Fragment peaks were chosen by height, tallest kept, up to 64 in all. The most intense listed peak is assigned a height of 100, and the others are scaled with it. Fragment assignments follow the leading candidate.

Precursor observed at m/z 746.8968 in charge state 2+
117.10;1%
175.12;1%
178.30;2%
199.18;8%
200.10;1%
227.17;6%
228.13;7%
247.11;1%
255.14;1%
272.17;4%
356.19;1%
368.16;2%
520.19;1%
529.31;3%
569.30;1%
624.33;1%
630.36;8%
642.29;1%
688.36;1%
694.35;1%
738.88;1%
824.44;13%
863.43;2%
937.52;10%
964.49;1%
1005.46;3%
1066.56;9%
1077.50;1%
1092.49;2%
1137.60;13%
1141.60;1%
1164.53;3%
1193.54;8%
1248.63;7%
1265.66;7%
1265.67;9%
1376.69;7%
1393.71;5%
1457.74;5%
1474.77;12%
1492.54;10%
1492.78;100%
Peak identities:
- 175.12: y1
- 228.13: b2
- 255.14: y2-NH3
- 272.17: y2
- 356.19: b3
- 529.31: y5
- 569.30: y10(2+)
- 624.33: y11-H2O(2+)
- 630.36: y6
- 688.36: y12-H2O(2+)
- 824.44: y7
- 863.43: b7
- 937.52: y8
- 964.49: b8
- 1066.56: y9
- 1137.60: y10
- 1248.63: y11-NH3
- 1265.66: y11
- 1376.69: y12-NH3
- 1393.71: y12
- 1492.78: p
Candidate: VQQAELH[+57.0215]TGSLPR (prob. 90%)
Modifications: carbamidomethylation on H7
Error: -0.2 ppm
Intensity explained: 71%
Bond coverage: 10 of 12
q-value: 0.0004
Protein: Acetyl-CoA carboxylase 1 (ACACA, Q13085)
Residues: 826-838
Protein's organism: Homo sapiens
Precursor neutral mass: 1491.779 Da

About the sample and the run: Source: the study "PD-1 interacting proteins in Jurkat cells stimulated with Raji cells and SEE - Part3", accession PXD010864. Organism: Homo sapiens. Conditions of this sample: strain: Jurkat T cells with Raji B cells; material: cell lysate; extract: Strep-Tactin affinity purification of PD-1 complexes. Peptides were produced with trypsin as the protease. Instrument: Orbitrap Fusion Lumos. Peaks come from MaxQuant's processed lists, in which most multiply charged fragments are given as 1+.